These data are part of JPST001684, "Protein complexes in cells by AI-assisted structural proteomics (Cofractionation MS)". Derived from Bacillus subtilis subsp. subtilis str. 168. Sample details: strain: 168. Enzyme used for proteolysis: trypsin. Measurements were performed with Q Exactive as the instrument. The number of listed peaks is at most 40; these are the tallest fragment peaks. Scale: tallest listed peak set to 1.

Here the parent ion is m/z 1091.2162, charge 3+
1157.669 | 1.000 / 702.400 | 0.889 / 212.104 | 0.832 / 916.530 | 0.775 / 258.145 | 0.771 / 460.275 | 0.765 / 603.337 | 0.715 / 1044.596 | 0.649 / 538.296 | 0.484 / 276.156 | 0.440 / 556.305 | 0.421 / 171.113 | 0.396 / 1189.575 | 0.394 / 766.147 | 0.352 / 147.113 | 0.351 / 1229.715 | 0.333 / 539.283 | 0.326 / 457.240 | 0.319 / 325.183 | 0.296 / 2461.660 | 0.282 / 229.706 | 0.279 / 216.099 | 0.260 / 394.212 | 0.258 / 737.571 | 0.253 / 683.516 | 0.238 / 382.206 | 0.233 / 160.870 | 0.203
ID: unknown
Precursor neutral mass: 3270.627 Da